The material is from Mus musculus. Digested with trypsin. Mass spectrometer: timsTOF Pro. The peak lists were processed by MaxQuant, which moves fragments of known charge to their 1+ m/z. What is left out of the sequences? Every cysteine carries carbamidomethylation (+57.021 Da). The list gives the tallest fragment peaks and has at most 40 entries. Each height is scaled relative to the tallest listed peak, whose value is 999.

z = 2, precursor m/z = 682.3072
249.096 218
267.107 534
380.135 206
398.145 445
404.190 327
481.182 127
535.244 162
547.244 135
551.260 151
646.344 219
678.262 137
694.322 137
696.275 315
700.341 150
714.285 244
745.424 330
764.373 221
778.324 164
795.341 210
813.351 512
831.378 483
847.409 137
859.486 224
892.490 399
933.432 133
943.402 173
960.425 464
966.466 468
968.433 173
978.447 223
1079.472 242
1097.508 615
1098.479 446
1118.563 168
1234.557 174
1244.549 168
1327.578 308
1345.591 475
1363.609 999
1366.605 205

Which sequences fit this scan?
EHMTTNVFHFT
Match probability: 99%

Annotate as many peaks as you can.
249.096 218 b2-18
267.107 534 b2
380.135 206 b3-18
398.145 445 b3
404.190 327 y3
481.182 127 b4-18
535.244 162 ?
547.244 135 ?
551.260 151 y4
646.344 219 ?
678.262 137 ?
694.322 137 ?
696.275 315 b6-18
700.341 150 ?
714.285 244 b6
745.424 330 ?
764.373 221 y6
778.324 164 ?
795.341 210 b7-18
813.351 512 b7
831.378 483 ?
847.409 137 y7-18
859.486 224 ?
892.490 399 ?
933.432 133 ?
943.402 173 b8-17
960.425 464 b8
966.466 468 y8
968.433 173 ?
978.447 223 ?
1079.472 242 b9-18
1097.508 615 y9
1098.479 446 ?
1118.563 168 ?
1234.557 174 y10
1244.549 168 b10
1327.578 308 ?
1345.591 475 ?
1363.609 999 p
1366.605 205 ?

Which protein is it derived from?
Acyl-coenzyme A thioesterase 9, mitochondrial (Acot9, Q9R0X4), residues 384 to 394 (other genes whose proteins hold it: 1).